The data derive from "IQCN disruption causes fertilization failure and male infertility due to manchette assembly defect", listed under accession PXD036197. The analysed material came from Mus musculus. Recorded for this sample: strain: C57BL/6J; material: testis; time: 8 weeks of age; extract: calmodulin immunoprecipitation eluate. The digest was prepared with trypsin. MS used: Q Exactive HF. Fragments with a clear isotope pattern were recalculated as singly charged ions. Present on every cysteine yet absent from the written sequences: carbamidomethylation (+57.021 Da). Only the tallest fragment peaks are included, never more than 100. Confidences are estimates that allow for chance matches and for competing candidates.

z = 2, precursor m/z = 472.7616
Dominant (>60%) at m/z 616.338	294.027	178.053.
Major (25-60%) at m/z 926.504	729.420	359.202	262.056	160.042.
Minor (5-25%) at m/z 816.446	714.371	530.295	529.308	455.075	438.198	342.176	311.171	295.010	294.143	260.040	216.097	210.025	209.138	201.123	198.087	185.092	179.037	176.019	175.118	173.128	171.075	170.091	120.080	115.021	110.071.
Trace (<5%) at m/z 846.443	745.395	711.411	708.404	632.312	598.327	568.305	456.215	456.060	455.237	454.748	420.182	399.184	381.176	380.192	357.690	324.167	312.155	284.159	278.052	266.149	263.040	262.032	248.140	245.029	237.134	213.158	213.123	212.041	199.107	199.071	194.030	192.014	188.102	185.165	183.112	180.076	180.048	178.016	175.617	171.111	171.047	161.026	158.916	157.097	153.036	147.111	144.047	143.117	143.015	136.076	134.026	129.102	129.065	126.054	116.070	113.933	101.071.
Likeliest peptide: QSISPEKR (confidence 99%)
PTMs: none | Elemental formula: C39H69N13O14 | Mass error: -0.0 ppm | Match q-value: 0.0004 | Protein match: A-kinase anchor protein 12 (Akap12, Q9WTQ5) | Location: 1289-1296 | Taxon: Mus musculus | Measured neutral mass: 943.509 Da | Order taken from the database: P5-K7
Ion assignments: 616.338 = y5 | 729.420 = y6 | 529.308 = y4 | 198.087 = b2-H2O | 175.118 = y1 | 216.097 = b2 | 311.171 = b3-H2O | 816.446 = y7 | 188.102 = a2 | 312.155 = b3-NH3 | 199.071 = b2-NH3 | 101.071 = a1 | 399.184 = b4-NH3 | 598.327 = y5-H2O | 711.411 = y6-H2O